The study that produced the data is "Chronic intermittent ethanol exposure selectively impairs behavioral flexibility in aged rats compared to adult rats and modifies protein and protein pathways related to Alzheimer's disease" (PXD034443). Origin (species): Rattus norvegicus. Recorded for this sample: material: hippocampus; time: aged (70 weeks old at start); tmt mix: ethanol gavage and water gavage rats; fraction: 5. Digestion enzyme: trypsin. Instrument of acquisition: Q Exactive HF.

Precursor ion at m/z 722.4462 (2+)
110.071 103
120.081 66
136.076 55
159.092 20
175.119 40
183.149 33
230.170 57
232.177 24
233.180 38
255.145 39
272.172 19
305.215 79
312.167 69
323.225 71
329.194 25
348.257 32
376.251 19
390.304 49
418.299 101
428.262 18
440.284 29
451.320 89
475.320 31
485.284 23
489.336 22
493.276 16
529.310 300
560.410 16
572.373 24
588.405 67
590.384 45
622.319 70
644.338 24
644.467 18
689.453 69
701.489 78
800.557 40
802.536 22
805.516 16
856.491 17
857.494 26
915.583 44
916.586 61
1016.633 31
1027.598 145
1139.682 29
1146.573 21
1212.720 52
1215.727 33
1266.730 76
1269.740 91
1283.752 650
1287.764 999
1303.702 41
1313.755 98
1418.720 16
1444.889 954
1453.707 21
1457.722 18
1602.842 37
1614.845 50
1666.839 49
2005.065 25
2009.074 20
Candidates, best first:
1. (tmtpro)-LGLLVDTVGPR [0.99]
Mods: a TMTpro tag on the N-terminus | Theoretical neutral mass: 1442.8782 Da | Mass error: -0.2 ppm | Share of listed intensity explained: 20% | Bonds covered: 10 of 10 | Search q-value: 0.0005 | Order not shown by the fragments: none
Fragment annotation: y1 (175.119); y2-NH3 (255.145); y2 (272.172); tag ion (305.215); y3-NH3 (312.167); y3 (329.194); a1 (390.304); b1 (418.299); y4 (428.262); b2 (475.320); y5 (529.310); a3 (560.410); b3 (588.405); y6 (644.338); b4 (701.489); b5 (800.557); y8 (856.491); b6 (915.583); b7 (1016.633)